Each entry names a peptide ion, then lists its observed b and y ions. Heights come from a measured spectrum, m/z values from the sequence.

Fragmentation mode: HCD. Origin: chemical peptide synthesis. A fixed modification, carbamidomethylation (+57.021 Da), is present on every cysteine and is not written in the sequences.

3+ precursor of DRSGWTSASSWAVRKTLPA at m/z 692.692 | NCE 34
187.11 <999> y2
272.14 <13> b2
300.19 <33> y3
359.17 <10> b3
428.27 <15> y8(2+)
431.20 <10> b8(2+)
521.31 <17> y9(2+)
602.27 <46> b5
608.35 <19> y11(2+)
685.44 <27> y6
687.38 <19> y13(2+)
703.32 <23> b6
774.37 <35> b14(2+)
784.50 <43> y7
790.35 <56> b7
838.42 <46> b15(2+)
855.54 <102> y8
859.45 <16> y16(2+)
861.38 <54> b8
888.94 <83> b16(2+)
945.48 <226> b17(2+)
948.42 <39> b9
1035.45 <56> b10
1041.62 <41> y9
1128.65 <29> y10
1215.68 <21> y11

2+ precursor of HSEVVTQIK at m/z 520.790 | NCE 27
147.11 <302> y1
225.10 <546> b2
260.20 <201> y2
276.64 <9> b5(2+)
327.17 <53> b6(2+)
354.14 <98> b3
388.26 <48> y3
391.20 <32> b7(2+)
447.74 <9> b8(2+)
453.21 <152> b4
489.30 <141> y4
552.28 <219> b5
588.37 <150> y5
653.33 <74> b6
687.44 <192> y6
781.38 <379> b7
816.48 <573> y7
894.47 <203> b8
903.51 <999> y8

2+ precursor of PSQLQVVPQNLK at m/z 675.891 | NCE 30
147.11 <219> y1
185.09 <129> b2
260.20 <99> y2
313.15 <364> b3
374.24 <84> y3
426.23 <201> b4
554.29 <199> b5
599.35 <999> y5
627.36 <57> y11(2+)
653.36 <221> b6
698.42 <249> y6
752.43 <147> b7
797.49 <277> y7
925.55 <234> y8
1038.63 <170> y9
1253.72 <60> y11

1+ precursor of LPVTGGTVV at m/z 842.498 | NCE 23
211.14 <41> b2
217.15 <7> y2
310.21 <39> b3
318.20 <5> y3
375.22 <7> y4
411.26 <210> b4
432.25 <14> y5
468.28 <99> b5
525.30 <141> b6
533.29 <347> y6
626.35 <432> b7
632.36 <32> y7
725.42 <999> b8
729.41 <149> y8

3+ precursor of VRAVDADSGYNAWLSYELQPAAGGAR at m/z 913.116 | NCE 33
175.12 <122> y1
256.18 <24> b2
300.17 <75> y7(2+)
303.18 <23> y3
327.21 <24> b3
360.20 <137> y4
431.24 <65> y5
502.27 <68> y6
541.31 <103> b5
574.77 <54> b11(2+)
599.33 <999> y7
610.29 <162> b12(2+)
612.35 <30> b6
703.33 <78> b13(2+)
727.37 <431> b7
727.38 <431> y8
759.87 <60> b14(2+)
814.41 <39> b8
840.47 <249> y9
871.43 <141> b9
969.51 <202> y10
1034.49 <88> b10
1132.57 <132> y11
1148.53 <97> b11
1219.57 <598> b12
1219.61 <598> y12
1332.69 <137> y13
1405.65 <90> b13
1518.73 <65> b14
1518.77 <65> y14
1897.87 <24> b17

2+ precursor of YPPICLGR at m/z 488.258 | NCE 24
175.12 <14> y1
232.14 <5> y2
261.12 <252> b2
345.22 <6> y3
358.18 <8> b3
358.20 <169> y6(2+)
406.73 <830> y7(2+)
471.26 <8> b4
505.26 <44> y4
618.34 <27> y5
715.39 <999> y6
744.37 <4> b6
812.44 <26> y7

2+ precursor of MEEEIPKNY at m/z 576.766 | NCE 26
182.08 <66> y1
261.09 <461> b2
296.12 <63> y2
390.13 <135> b3
424.22 <45> y3
429.21 <14> b7(2+)
446.72 <25> y7(2+)
486.23 <31> b8(2+)
511.25 <18> y8(2+)
519.18 <299> b4
521.27 <999> y4
632.26 <168> b5
634.36 <174> y5
729.31 <12> b6
763.40 <128> y6
857.41 <12> b7
892.44 <412> y7
971.45 <56> b8
1021.48 <139> y8

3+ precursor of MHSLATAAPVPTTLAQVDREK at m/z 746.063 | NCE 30
147.11 <41> y1
269.11 <864> b2
276.16 <17> y2
356.14 <269> b3
356.68 <52> b7(2+)
392.19 <150> b8(2+)
423.23 <44> y7(2+)
432.26 <116> y3
440.72 <100> b9(2+)
469.22 <71> b4
479.77 <19> y8(2+)
530.29 <50> y9(2+)
540.26 <158> b5
547.28 <88> y4
580.82 <33> y10(2+)
629.34 <999> y11(2+)
641.31 <70> b6
646.35 <105> y5
678.88 <23> y12(2+)
696.37 <46> b14(2+)
712.34 <163> b7
727.40 <330> y13(2+)
762.92 <168> y14(2+)
774.41 <177> y6
783.38 <586> b8
798.44 <88> y15(2+)
845.45 <281> y7
845.45 <281> b17(2+)
848.97 <197> y16(2+)
880.43 <29> b9
884.48 <185> y17(2+)
941.03 <78> y18(2+)
958.53 <108> y8
979.50 <201> b10
984.54 <235> y19(2+)
1059.58 <93> y9
1160.63 <70> y10
1177.60 <15> b12
1257.68 <616> y11
1356.75 <37> y12
1453.80 <221> y13
1524.84 <39> y14

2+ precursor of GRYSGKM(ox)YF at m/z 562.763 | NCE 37
166.09 <105> y1
214.13 <64> b2
325.17 <36> b6(2+)
329.15 <174> y2
377.19 <19> b3
398.69 <84> b7(2+)
464.23 <46> b4
476.18 <13> y3
480.22 <35> b8(2+)
521.25 <173> b5
604.28 <7> y4
649.34 <999> b6
796.38 <73> b7

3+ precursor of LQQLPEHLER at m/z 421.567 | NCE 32
175.12 <145> y1
242.15 <169> b2
277.66 <186> y4(2+)
304.16 <87> y2
342.18 <28> y5(2+)
370.21 <50> b3
390.70 <659> y6(2+)
417.25 <193> y3
447.25 <73> y7(2+)
483.29 <8> b4
511.27 <4> y8(2+)
554.30 <355> y4
683.35 <172> y5
780.40 <999> y6
893.48 <85> y7
1021.54 <6> y8